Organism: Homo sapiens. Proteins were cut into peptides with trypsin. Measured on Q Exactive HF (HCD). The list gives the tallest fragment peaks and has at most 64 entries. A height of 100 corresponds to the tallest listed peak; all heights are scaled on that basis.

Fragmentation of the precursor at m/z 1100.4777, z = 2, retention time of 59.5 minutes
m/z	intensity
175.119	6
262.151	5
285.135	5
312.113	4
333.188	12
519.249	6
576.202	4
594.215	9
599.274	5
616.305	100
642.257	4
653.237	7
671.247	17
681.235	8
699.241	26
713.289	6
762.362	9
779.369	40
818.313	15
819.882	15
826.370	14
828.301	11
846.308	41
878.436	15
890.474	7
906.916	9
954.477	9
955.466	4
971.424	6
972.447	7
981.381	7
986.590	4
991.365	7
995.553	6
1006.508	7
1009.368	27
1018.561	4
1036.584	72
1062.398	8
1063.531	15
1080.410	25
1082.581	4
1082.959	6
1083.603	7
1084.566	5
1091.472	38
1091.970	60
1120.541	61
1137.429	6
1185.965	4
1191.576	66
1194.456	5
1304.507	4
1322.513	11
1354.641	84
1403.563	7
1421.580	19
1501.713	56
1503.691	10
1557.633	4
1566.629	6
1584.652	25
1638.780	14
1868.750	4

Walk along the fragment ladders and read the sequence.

The neutral mass is 2198.941 Da for the 2+ precursor at m/z 1100.4777.

The y ladder begins at 19.018 (water plus a proton) and is read from the C-terminus:
y1 175.119: +156.101 = R
y2 262.151: +87.032 = S
y3 333.188: +71.037 = A
y 519.249: +186.061 = tentatively W, or A + D, or E + G, order unknown
y 616.305: +97.056 = P
y 779.369: +163.064 = Y
y 878.436: +99.067 = V
y 1006.508: +128.072 = Q
y 1120.541: +114.033 = a mass that would fit N, or G + G
y 1191.576: +71.035 = A
y 1354.641: +163.065 = Y
y 1501.713: +147.072 = F
y 1638.780: +137.067 = H
Gap from the last y ion to MH+: 561.17 = an unassigned stretch

b ladder from the N-terminus, baseline proton = 1.007:
b 699.241: +698.234 = an unassigned stretch
b 846.308: +147.067 = F
b 1009.368: +163.060 = Y
b 1080.410: +71.042 = A
b 1137.429: +57.019 = G
b 1194.456: +57.027 = G
b 1322.513: +128.057 = Q
b 1421.580: +99.067 = V
b 1584.652: +163.072 = Y

What the steps support is [561.17]HFYAGGQVYP[186.061]ASR; they leave the rest open.

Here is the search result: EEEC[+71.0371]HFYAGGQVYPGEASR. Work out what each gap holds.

- EEEC[+71.0371]: calculated 561.174, observed 561.17
- GE: calculated 186.064, observed 186.061
The whole peptide comes to 2198.933 Da, against 2198.941 measured.

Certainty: fairly high, 90%
Peak annotations:
y1 175.12
y2 262.15
y3 333.19
y5 519.25
y6 616.31
y7 779.37
y8 878.44
y9 1006.51
y11 1120.54
y12 1191.58
y13 1354.64
y14 1501.71
y15 1638.78
y15^2+ 819.88
y16^2+ 906.92
y17^2+ 971.42
b5 699.24
b6 846.31
b7 1009.37
b8 1080.41
b9 1137.43
b10 1194.46
b11 1322.51
b12 1421.58
b13 1584.65
y6-NH3 599.27
b5-H2O 681.24
b6-H2O 828.30
b7-H2O 991.37
b8-H2O 1062.40
b11-H2O 1304.51
b11-NH3^2+ 653.24
b12-H2O 1403.56
b13-H2O 1566.63
a5 671.25
a6 818.31
a7 981.38
p-H2O^2+ 1091.47
p-NH3^2+ 1091.97
HF internal 285.14
C[+71.0371]H internal 312.11